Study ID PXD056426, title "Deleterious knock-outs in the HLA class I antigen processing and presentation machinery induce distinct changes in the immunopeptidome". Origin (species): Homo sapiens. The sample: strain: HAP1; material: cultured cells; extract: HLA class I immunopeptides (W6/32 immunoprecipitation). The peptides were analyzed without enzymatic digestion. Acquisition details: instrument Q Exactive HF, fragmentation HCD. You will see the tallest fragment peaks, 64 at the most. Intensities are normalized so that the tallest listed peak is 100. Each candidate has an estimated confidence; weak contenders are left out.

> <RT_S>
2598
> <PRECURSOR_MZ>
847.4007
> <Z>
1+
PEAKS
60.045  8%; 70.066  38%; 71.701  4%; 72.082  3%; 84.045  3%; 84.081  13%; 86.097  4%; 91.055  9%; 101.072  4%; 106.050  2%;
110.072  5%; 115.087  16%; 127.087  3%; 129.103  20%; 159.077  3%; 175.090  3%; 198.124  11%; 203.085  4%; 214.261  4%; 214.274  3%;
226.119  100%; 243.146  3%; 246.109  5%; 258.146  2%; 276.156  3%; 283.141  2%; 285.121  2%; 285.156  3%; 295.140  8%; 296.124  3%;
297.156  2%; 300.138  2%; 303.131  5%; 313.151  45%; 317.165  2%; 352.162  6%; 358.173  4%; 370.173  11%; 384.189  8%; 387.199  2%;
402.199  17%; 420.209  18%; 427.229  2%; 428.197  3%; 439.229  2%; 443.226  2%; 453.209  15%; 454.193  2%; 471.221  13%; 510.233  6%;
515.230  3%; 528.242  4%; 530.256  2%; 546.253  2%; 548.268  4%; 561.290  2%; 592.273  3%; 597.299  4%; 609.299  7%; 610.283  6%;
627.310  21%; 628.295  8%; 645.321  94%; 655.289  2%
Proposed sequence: AMPQSGTGV [confident, 99%]
Modified residues: none
Molecular formula: C34H58N10O13S
Monoisotopic mass: 846.3906 Da
Error: +3.4 ppm
Share of listed intensity explained: 54%
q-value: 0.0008
Measured neutral mass: 846.393 Da
Residues whose order the peaks leave open: A1-M2, T7-V9
Peak labels: 645.321 y7+; 313.151 int(PQS); 70.066 imm P; 627.310 y7-H2O+; 420.209 y5+; 402.199 y5-H2O+; 471.221 int(PQSGT); 370.173 int(PQSG); 60.045 imm S; 295.140 int(PQS-H2O); 628.295 y7-NH3+; 246.109 int(SGT); 303.131 int(SGTG); 203.085 b2+; 528.242 int(PQSGTG); 101.072 imm Q; 548.268 y6+; 276.156 y3+; 175.090 a2+; 84.045 imm Q-NH3; 515.230 b5+; 428.197 b4+; 72.082 imm V; 300.138 b3+; 530.256 y6-H2O+; 655.289 b7-H2O+; 258.146 y3-H2O+